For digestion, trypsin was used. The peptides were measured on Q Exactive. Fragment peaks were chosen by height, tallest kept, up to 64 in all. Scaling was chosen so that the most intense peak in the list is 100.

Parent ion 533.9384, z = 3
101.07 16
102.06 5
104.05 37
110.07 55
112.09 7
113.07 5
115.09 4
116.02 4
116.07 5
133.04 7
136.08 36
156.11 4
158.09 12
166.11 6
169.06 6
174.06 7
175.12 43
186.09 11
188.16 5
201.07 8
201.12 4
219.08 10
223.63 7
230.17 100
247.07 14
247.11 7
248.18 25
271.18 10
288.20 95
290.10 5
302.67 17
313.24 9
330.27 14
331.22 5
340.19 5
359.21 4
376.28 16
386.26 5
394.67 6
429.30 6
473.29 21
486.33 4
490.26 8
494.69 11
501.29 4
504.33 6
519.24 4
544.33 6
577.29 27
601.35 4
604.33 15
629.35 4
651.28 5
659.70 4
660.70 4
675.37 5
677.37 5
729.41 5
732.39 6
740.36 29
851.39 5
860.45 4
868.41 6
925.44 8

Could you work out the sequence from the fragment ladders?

Neutral precursor mass: 1598.793 Da, from m/z 533.9384 at charge 3+.

The y ions, taken from the C-terminus, build up from water plus a proton (19.018):
y1 175.12: +156.10 = R
y2 288.20: +113.08 = L/I
y4 490.26: +202.06 = a gap that fits A + M, or D + S (order open)
y5 577.29: +87.03 = S
y6 740.36: +163.07 = Y
y7 868.41: +128.05 = Q
y8 925.44: +57.03 = G
Taking the last y ion from MH+ leaves 674.36 = unidentified residues

b ions, from the N-terminus, starting at a proton (1.007):
b2 247.07: +246.06 = a gap that fits D + M (order open)
b3 604.33: +357.26 = K(+229.16)
b4 675.37: +71.04 = A
b5 732.39: +57.02 = G
b6 860.45: +128.06 = Q

That gives (246.06 Da)K(+229.16)AGQYS(202.06 Da)LR; these steps do not settle the rest. Any L could be I.

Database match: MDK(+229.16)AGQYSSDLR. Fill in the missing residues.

246.06 = MD (calculated 246.067)
202.06 = SD (calculated 202.059)
Total: 1598.793 Da calculated, 1598.793 Da from the precursor.

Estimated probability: 99%
Ion assignments: 175.12 is y1, 288.20 is y2, 490.26 is y4, 577.29 is y5, 740.36 is y6, 868.41 is y7, 925.44 is y8, 677.37 is y10^2, 247.07 is b2, 604.33 is b3, 302.67 is b3^2, 675.37 is b4, 732.39 is b5, 860.45 is b6, 158.09 is y1-17, 271.18 is y2-17, 851.39 is y7-17, 219.08 is a2, 186.09 is internal GQ, 290.10 is internal SSD, 429.30 is internal K(+229.16)A, 473.29 is internal DK(+229.16), 486.33 is internal K(+229.16)AG, 544.33 is internal DK(+229.16)A, 601.35 is internal DK(+229.16)AG, 101.07 is imm Q, 104.05 is imm M, 112.09 is imm R-17, 136.08 is imm Y, 230.17 is whole tag